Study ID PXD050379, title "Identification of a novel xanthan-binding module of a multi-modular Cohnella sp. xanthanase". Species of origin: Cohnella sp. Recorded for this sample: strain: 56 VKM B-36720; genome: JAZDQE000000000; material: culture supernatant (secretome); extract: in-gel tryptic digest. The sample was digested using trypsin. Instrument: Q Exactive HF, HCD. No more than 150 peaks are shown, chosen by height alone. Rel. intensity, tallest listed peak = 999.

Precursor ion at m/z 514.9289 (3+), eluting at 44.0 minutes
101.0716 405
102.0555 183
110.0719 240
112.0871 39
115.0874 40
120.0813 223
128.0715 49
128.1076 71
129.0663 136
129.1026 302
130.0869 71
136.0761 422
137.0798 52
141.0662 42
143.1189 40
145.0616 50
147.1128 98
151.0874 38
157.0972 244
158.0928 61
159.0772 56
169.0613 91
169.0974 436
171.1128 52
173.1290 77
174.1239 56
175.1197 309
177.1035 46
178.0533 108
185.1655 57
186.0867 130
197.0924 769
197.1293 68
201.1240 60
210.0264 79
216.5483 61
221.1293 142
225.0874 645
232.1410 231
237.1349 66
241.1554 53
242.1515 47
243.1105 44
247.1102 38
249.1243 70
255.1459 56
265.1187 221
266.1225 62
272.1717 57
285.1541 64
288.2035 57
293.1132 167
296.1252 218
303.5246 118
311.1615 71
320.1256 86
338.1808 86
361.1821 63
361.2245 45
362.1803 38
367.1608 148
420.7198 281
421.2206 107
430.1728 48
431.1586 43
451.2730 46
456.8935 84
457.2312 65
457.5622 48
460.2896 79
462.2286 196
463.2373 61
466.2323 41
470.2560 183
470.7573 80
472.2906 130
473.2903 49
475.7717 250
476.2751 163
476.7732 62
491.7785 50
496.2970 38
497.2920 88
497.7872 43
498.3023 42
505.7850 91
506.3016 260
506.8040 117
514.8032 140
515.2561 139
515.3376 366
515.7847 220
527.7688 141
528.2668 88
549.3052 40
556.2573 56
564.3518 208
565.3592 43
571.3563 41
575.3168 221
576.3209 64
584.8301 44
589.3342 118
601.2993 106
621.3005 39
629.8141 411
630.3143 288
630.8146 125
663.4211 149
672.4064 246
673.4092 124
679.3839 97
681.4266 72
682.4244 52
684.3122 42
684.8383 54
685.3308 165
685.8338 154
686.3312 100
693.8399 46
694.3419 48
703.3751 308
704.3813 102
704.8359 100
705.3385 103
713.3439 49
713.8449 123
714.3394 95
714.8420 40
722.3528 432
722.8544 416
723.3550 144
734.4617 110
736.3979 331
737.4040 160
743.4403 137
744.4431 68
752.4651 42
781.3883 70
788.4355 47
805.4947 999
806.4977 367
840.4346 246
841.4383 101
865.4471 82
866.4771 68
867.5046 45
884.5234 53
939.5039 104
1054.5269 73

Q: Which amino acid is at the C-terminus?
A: R, arginine.

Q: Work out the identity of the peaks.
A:
y13^2	722.3528
y13^2 iso1	722.8544
y11^2	629.8141
immonium Q	101.0716
y1	175.1197
y6	703.3751
a2	129.1026
y11^2 iso1	630.3143
y7^2	420.7198
y7	840.4346
b2	157.0972
immonium H	110.0719
y2	232.1410
immonium F	120.0813
y5	575.3168
y4	462.2286
y8^2	470.2560
immonium E	102.0555
b7-H2O	685.3308
y13^2 iso2	723.3550
y9^2	527.7688
y11^2 iso2	630.8146
y13-NH3^2	713.8449
y7^2 iso1	421.2206
y10^2	601.2993
y8	939.5039
y6 iso1	704.3813
y7 iso1	841.4383
b7-H2O iso1	686.3312
y9^2 iso1	528.2668
GFD internal	320.1256
y8^2 iso1	470.7573
y9	1054.5269
y5 iso1	576.3209
b3	285.1541
y3	361.1821
y1-NH3	158.0928
b13^2	684.8383
y13-H2O^2	713.3439
y12^2 iso1	694.3419
y12^2	693.8399
GQG internal	243.1105
y11-NH3^2	621.3005
immonium R-NH3	112.0871

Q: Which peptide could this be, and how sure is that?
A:
#1 VGQGFDVHQLTEGR, secure

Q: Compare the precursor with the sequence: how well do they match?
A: The calculated m/z comes out at 514.9268, for an error of +4.0 ppm.

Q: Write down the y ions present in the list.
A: y1, y2, y3, y4, y5, y6, y7, y8, y9, y10, y11, y12 and y13.

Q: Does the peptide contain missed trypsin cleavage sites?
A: No missed sites.